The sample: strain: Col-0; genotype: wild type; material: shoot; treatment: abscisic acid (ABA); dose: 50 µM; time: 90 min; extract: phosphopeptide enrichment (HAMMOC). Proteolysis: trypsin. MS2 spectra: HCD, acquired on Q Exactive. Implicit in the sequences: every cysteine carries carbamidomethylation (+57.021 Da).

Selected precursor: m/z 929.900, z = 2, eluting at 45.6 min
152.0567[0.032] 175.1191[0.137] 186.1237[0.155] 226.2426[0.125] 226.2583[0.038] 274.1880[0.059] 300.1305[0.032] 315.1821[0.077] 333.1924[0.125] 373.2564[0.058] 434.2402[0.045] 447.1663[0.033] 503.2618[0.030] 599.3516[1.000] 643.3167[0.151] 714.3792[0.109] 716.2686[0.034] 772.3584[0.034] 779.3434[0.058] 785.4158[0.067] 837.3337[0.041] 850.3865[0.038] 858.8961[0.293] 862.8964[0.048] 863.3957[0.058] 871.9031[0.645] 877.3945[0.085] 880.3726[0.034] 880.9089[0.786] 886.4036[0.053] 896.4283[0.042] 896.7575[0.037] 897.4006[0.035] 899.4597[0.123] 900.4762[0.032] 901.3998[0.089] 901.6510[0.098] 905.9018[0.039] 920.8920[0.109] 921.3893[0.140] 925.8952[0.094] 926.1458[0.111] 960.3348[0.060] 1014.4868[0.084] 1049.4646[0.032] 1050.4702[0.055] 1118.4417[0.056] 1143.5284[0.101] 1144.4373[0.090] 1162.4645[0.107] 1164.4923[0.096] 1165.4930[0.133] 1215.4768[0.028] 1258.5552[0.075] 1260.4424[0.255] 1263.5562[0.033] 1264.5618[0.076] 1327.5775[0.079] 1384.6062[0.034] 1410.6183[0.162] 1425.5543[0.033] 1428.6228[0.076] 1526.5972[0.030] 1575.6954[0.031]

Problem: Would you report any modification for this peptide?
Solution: Yes, namely phosphorylation on S5.

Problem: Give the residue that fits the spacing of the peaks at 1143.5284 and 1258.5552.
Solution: The gap comes to 115.0268. The residue that fits is aspartate (D), residue mass 115.0269.

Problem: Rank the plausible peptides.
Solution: {"GKFTS[+79.9663]DEDNADPEVVR": "99%"}

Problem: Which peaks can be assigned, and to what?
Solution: 175.12 y(1), 186.12 b(2), 274.19 y(2), 315.18 b(3)-H2O, 333.19 b(3), 373.26 y(3), 434.24 b(4), 503.26 b(5)-H3PO4, 599.35 y(5), 714.38 y(6), 716.27 b(6), 785.42 y(7), 837.33 y(14)^2, 880.91 precursor-H3PO4^2, 899.46 y(8), 920.89 precursor-H2O^2, 921.39 precursor-NH3^2, 960.33 b(8), 1014.49 y(9), 1143.53 y(10), 1162.46 b(11)-H3PO4, 1258.56 y(11), 1260.44 b(11), 1327.58 y(12)-H3PO4, 1425.55 y(12), 1428.62 y(13)-H3PO4, 1526.60 y(13), 1575.70 y(14)-H3PO4

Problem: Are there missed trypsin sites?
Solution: No cut occurred after K2, so the count is 1.

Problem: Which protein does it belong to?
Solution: DEAD-box ATP-dependent RNA helicase 26 (RH26, Q9FNM7), residues 106 to 121; number of other genes with the same peptide: 2.

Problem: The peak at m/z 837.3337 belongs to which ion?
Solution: The peak at m/z 837.3337 belongs to y(14)^2, i.e. the last 14 residues (FTSDEDNADPEVVR), charge 2+.

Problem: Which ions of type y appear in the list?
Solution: y1, y2, y3, y5, y6, y7, y8, y9, y10, y11, y12, y13 and y14.